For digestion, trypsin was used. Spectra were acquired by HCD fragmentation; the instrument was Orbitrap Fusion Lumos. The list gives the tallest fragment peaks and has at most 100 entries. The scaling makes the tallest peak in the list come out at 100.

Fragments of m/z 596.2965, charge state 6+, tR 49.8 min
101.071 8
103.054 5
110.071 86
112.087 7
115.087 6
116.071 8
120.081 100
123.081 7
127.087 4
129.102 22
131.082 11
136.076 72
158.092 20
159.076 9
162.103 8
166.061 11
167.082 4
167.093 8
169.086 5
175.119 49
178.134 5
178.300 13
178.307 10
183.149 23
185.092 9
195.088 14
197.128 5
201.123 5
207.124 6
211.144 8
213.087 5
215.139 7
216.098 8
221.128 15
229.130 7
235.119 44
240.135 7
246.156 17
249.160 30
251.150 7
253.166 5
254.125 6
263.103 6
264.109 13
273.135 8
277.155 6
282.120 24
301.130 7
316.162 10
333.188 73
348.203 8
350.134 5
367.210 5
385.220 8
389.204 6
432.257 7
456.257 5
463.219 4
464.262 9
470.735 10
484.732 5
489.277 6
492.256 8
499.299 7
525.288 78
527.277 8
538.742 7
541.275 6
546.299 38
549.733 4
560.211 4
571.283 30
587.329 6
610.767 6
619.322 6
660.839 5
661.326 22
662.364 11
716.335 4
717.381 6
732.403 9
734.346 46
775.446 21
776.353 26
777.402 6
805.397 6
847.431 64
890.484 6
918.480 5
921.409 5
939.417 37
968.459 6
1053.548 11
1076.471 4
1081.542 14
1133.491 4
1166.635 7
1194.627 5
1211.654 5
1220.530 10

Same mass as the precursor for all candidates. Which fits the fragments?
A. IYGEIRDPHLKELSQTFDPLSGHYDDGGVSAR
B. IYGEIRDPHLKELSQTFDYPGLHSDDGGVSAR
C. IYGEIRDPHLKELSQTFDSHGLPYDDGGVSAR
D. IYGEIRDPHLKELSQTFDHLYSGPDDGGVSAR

Answer: A
Looking at matched b and y ions, we get 21 for A, 16 for B, 17 for C and 16 for D.

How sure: high
Annotation: 101.071 [Imm-Q], 110.071 [Imm-H], 112.087 [Imm-R-17], 120.081 [Imm-F], 131.082 [internal-SA-28], 136.076 [Imm-Y], 158.092 [y1-17], 159.076 [internal-SA], 167.093 [internal-GH-28], 175.119 [y1], 183.149 [internal-PL-28], 185.092 [internal-DP-28], 195.088 [internal-GH], 201.123 [internal-LS], 207.124 [internal-PH-28], 211.144 [internal-PL], 213.087 [internal-DP], 216.098 [internal-SQ], 229.130 [y2-17], 235.119 [internal-PH], 246.156 [y2], 249.160 [a2], 251.150 [internal-HL], 263.103 [internal-FD], 264.109 [internal-SGH-18], 273.135 [internal-HY-28], 277.155 [b2], 282.120 [internal-SGH], 301.130 [internal-HY], 316.162 [b3-18], 333.188 [y3], 348.203 [internal-PHL], 350.134 [internal-YGE], 385.220 [internal-IRD], 432.257 [y4], 456.257 [internal-GEIR], 463.219 [b4], 489.277 [y5], 492.256 [internal-PLSGH], 538.742 [y10^2+], 541.275 [b9^2+], 546.299 [y6], 610.767 [y12^2+], 661.326 [y7], 717.381 [b12-18^2+], 732.403 [b6], 776.353 [y8], 847.431 [b7], 921.409 [y9-18], 939.417 [y9], 1053.548 [a9], 1076.471 [y10], 1081.542 [b9], 1133.491 [y11], 1166.635 [a10], 1194.627 [b10], 1220.530 [y12]